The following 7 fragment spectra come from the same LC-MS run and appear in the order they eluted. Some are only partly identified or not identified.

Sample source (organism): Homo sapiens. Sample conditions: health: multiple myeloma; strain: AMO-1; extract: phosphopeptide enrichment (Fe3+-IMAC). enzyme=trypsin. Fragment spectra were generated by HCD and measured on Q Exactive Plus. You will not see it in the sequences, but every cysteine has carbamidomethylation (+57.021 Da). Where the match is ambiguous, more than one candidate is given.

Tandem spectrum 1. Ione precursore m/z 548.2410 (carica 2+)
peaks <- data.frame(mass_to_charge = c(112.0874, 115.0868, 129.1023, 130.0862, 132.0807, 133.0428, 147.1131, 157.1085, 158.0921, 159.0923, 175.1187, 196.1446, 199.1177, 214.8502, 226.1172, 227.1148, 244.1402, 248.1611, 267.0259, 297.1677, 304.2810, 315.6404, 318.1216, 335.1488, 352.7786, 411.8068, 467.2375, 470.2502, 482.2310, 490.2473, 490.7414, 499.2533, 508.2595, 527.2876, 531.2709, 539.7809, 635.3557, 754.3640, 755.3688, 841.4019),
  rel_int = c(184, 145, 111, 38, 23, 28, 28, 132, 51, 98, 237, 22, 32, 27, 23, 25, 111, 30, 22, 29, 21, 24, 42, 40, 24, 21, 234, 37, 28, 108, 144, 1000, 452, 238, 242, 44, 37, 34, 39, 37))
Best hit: RSPGS[+79.9663]PVCR
P(correct): 99%
Not ruled out: none
PTMs: phosphorylation on S5 | Calculated monoisotopic mass: 1094.4692 Da | Protein: Glucocorticoid-induced transcript 1 protein (GLCCI1, Q86VQ1) | Protein's organism: Homo sapiens | Observed mass: 1094.467 Da
What each peak is:
112.09  immonium R-NH3
133.04  immonium C(cam)
157.11  y1-H2O
158.09  y1-NH3
175.12  y1
227.11  b2-NH3
244.14  b2
318.12  y2-NH3
335.15  y2
467.24  b5-H3PO4
499.25  prec-H3PO4^2+
531.27  y4
754.36  y7-H3PO4
841.40  y8-H3PO4

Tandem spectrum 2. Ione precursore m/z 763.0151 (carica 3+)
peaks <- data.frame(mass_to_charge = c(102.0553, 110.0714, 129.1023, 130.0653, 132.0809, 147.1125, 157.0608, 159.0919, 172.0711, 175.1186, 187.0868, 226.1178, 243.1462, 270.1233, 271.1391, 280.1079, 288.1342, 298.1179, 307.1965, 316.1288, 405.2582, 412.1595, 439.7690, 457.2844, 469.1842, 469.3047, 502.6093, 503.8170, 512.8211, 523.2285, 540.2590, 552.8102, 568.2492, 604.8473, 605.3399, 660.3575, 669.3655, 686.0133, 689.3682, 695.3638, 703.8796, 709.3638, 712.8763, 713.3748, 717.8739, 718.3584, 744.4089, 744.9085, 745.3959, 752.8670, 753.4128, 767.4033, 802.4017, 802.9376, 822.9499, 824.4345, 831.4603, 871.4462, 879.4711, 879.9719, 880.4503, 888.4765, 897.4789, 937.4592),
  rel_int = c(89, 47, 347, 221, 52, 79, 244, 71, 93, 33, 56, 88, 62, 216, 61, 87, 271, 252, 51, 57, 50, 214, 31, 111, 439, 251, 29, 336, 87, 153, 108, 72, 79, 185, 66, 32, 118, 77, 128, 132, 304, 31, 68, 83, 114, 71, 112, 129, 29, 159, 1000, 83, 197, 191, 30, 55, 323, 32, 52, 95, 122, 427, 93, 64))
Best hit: EWNGVVS[+79.9663]ESDS[+79.9663]PVKRPGRK
P(correct): 90%
Not ruled out: EWNGVVS[+79.9663]ES[+79.9663]DSPVKRPGRK [5%]
PTMs: phosphorylation on S7 and phosphorylation on S11 | Calculated monoisotopic mass: 2286.0195 Da | Protein: DNA ligase 1 (LIG1, P18858) | Protein's organism: Homo sapiens | Observed mass: 2286.023 Da
What each peak is (best match):
102.06  a1
129.10  y1-H2O
147.11  y1
159.09  immonium W
271.14  int. NGV
288.13  a2
298.12  b2-H2O
307.20  y5^2+
316.13  b2
412.16  b3-H2O
457.28  y4
469.18  b4-H2O
469.30  y8^2+
503.82  y9-H3PO4^2+
552.81  y9^2+
568.25  b5-H2O
604.85  y11-H3PO4^2+
669.37  y12-H3PO4^2+
709.36  y12-H2O^2+
718.36  y12^2+
752.87  y13-H3PO4^2+
802.40  y14-H3PO4^2+
880.45  y16-H3PO4^2+
937.46  y17-H3PO4^2+

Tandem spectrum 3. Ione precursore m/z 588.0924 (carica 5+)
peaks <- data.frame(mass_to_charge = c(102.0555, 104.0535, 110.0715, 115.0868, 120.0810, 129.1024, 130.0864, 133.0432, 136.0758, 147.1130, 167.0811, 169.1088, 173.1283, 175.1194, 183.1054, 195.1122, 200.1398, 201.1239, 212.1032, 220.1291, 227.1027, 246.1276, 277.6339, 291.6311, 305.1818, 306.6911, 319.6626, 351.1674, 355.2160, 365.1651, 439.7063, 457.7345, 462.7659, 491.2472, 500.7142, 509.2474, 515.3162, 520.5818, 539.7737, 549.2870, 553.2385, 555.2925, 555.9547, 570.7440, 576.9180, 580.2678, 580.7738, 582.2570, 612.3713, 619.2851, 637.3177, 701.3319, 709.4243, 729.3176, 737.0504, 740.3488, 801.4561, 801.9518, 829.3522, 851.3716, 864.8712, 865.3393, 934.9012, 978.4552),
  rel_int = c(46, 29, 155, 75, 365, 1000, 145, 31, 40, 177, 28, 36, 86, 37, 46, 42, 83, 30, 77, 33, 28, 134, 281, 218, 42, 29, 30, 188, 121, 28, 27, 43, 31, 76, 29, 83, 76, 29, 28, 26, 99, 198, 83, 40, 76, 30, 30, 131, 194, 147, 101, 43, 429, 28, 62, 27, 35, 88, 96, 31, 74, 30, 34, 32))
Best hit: RAHGCFPEGRS[+79.9663]PPGAAASAAAKPPPLSAK
P(correct): 90%
Not ruled out: none
PTMs: phosphorylation on S11 | Calculated monoisotopic mass: 2935.4276 Da | Protein: Interferon regulatory factor 2-binding protein 2 (IRF2BP2, Q7Z5L9) | Protein's organism: Homo sapiens | Observed mass: 2935.426 Da
What each peak is:
102.06  immonium E
110.07  immonium H
120.08  immonium F
129.10  y1-H2O
130.09  y1-NH3
133.04  immonium C(cam)
147.11  y1
183.11  b3^2+
195.11  int. PP
200.14  y2-H2O
201.12  y2-NH3
227.10  int. PE
291.63  b5^2+
305.18  y3
306.69  y6^2+
355.22  y7^2+
365.17  b6^2+
515.32  y5
553.24  b15^3+
576.92  b16^3+
582.26  b5
612.37  y6
619.29  b11-H3PO4^2+
701.33  a6
709.42  y7
729.32  b6
801.46  y18^2+
829.35  b15^2+
864.87  b16^2+
934.90  b18-H2O^2+

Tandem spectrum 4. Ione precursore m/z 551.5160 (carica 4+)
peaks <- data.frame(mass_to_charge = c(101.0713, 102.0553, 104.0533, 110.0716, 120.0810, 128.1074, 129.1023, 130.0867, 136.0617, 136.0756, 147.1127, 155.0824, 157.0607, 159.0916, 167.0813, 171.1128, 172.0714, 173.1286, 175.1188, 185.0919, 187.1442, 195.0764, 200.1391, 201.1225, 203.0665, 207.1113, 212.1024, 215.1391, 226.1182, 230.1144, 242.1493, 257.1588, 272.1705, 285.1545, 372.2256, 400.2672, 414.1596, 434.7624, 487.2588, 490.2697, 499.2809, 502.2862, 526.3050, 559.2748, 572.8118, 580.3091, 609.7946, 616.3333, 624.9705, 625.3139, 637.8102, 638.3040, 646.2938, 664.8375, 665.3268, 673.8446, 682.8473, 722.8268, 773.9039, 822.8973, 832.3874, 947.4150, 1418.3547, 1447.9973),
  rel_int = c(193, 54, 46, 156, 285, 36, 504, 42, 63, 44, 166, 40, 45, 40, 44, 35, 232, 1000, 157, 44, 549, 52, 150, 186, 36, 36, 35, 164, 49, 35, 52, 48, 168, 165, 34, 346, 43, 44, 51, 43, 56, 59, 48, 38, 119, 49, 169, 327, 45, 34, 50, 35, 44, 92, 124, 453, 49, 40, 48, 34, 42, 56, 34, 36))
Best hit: TLQTDSIDSFETQRT[+79.9663]PRK
P(correct): 85%
Not ruled out: TLQTDSIDSFET[+79.9663]QRTPRK [15%]
PTMs: phosphorylation on T15 | Calculated monoisotopic mass: 2202.0318 Da | Protein: Retinoblastoma-associated protein (RB1, P06400) | Protein's organism: Homo sapiens | Observed mass: 2202.035 Da
What each peak is (best match):
101.07  immonium Q
102.06  immonium E
120.08  immonium F
129.10  y1-H2O
130.09  y1-NH3
147.11  y1
187.14  a2
215.14  b2
400.27  y3
434.76  y7-H3PO4^2+
499.28  y8-H3PO4^2+
559.27  b5
572.81  y9-H3PO4^2+
616.33  y10-H3PO4^2+
646.29  b6
665.33  y10^2+
673.84  y11-H3PO4^2+
722.83  y11^2+
773.90  y13-H3PO4^2+
822.90  y13^2+

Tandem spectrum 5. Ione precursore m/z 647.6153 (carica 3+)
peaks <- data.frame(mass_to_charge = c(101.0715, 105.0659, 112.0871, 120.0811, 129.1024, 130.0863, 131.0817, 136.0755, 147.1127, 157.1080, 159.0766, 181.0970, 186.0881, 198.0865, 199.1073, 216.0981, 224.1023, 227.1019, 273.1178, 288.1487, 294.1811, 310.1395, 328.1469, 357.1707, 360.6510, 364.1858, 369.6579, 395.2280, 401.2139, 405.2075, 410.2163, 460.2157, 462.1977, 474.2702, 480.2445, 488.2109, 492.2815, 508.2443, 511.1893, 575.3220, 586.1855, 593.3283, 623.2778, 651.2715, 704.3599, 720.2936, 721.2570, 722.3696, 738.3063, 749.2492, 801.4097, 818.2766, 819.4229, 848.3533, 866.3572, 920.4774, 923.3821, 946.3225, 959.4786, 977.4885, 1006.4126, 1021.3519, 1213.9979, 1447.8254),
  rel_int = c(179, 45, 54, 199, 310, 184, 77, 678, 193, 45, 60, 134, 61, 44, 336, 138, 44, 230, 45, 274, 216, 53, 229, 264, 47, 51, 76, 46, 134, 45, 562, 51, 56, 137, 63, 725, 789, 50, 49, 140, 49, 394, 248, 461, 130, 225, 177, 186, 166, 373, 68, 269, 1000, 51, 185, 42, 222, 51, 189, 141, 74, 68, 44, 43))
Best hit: RMS[+79.9663]MYSQGTPETPTFK
P(correct): 99%
Not ruled out: none
PTMs: phosphorylation on S3 | Calculated monoisotopic mass: 1939.8209 Da | Protein: Rho family-interacting cell polarization regulator 2 (RIPOR2, Q9Y4F9) | Protein's organism: Homo sapiens | Observed mass: 1939.824 Da
What each peak is:
101.07  immonium Q
112.09  immonium R-NH3
120.08  immonium F
129.10  y1-H2O
130.09  y1-NH3
131.08  int. GT-CO
136.08  immonium Y
147.11  y1
159.08  int. GT
181.10  int. TP-H2O
186.09  int. QG
198.09  int. SQ-H2O
199.11  int. TP
216.10  int. SQ
227.10  int. PE
273.12  int. SQG
288.15  b2
294.18  y2
310.14  int. TPE-H2O
328.15  int. TPE
357.17  b3-H3PO4
369.66  b6-H3PO4^2+
395.23  y3
401.21  y7-H2O^2+
410.22  y7^2+
462.20  b8-H3PO4^2+
474.27  y4-H2O
480.24  y9-H2O^2+
488.21  b4-H3PO4
492.28  y4
511.19  b8^2+
575.32  y5-H2O
586.19  b4
593.33  y5
651.27  b5-H3PO4
704.36  y6-H2O
721.26  a5
722.37  y6
738.31  b6-H3PO4
749.25  b5
801.41  y7-H2O
818.28  b6-H2O
819.42  y7
866.36  b7-H3PO4
920.48  y8
923.38  b8-H3PO4
946.32  b7-H2O
959.48  y9-H2O
977.49  y9
1021.35  b8

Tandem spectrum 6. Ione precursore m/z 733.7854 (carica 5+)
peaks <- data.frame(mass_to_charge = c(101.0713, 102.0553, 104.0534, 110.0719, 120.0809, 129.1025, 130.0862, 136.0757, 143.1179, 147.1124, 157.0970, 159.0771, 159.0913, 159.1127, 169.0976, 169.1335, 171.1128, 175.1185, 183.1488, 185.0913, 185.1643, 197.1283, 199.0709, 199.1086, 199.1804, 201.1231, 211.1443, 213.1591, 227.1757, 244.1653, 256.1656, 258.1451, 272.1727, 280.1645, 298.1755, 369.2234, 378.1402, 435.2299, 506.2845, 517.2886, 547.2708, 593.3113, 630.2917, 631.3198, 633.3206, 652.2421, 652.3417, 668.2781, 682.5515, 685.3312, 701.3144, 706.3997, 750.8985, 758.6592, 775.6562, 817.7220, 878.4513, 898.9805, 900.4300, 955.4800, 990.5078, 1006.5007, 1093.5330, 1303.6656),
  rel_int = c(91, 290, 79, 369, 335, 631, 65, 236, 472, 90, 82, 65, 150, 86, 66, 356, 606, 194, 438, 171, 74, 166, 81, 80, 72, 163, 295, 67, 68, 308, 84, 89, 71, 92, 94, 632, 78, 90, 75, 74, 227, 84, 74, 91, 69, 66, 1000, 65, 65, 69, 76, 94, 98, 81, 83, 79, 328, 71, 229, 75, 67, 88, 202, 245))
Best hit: VASPLSPTSLTHTSRPPAALT[+79.9663]PVPLSQGDLSHPPR
P(correct): 35%
Not ruled out: VASPLS[+79.9663]PTSLTHTSRPPAALTPVPLSQGDLSHPPR [30%]; VASPLSPTS[+79.9663]LTHTSRPPAALTPVPLSQGDLSHPPR [5%]
Observed mass: 3663.891 Da
What each peak is (best match):
101.07  immonium Q
110.07  immonium H
143.12  a2
157.10  int. SP-CO
159.08  int. AS
169.10  int. PA
169.13  int. PV-CO
171.11  b2
175.12  y1
183.15  int. PL-CO
185.09  int. SP
197.13  int. PV
199.11  int. PT
201.12  int. LS
211.14  int. PL
256.17  int. AAL
258.15  b3
272.17  y2
280.16  int. SPL-H2O
298.18  int. SPL
369.22  y3
378.14  int. T[+79.9663]PV
435.23  y12^3+
506.28  y4
547.27  y10^2+
593.31  y5
652.34  y12^2+
706.40  y6
878.45  y8
1006.50  y9
1093.53  y10
1303.67  y12

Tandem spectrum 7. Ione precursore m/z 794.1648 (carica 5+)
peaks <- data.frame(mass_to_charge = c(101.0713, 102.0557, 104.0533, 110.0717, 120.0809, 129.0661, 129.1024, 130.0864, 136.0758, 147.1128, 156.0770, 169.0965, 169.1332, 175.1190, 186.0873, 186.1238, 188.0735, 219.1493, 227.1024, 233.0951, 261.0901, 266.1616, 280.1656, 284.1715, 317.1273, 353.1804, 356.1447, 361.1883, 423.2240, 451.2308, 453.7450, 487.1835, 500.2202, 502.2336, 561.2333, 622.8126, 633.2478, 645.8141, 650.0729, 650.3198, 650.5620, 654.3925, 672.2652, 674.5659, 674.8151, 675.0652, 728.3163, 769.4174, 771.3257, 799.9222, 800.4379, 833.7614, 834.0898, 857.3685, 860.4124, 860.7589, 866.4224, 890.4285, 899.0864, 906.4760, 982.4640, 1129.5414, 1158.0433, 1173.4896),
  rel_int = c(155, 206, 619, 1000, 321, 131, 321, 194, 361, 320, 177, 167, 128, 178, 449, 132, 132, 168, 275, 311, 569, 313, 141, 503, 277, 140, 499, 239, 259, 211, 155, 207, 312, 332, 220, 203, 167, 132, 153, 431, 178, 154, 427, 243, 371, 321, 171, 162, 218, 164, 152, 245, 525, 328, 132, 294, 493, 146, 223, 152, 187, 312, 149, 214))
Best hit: MELGAPEEMGQVPPLDS[+79.9663]RPSS[+79.9663]PALYFTHDASLVHK
P(correct): 40%
Not ruled out: MELGAPEEMGQVPPLDSRPS[+79.9663]S[+79.9663]PALYFTHDASLVHK [25%]; MELGAPEEMGQVPPLDS[+79.9663]RPS[+79.9663]SPALYFTHDASLVHK [10%]
Observed mass: 3965.788 Da
What each peak is (best match):
101.07  immonium Q
102.06  immonium E
104.05  immonium M
110.07  immonium H
120.08  immonium F
129.10  y1-H2O
130.09  y1-NH3
136.08  immonium Y
147.11  y1
233.10  a2
261.09  b2
266.16  y2-H2O
284.17  y2
317.13  int. MGQ
356.14  int. PEE
423.22  int. PPLD
453.75  y8^2+
487.18  int. PEEM
502.23  b5
650.32  y11-H2O^2+
654.39  y6
672.27  int. PEEMGQ
728.32  b7
769.42  y7
799.92  y14^2+
857.37  b8
899.09  y23^3+
906.48  y8
1173.49  b11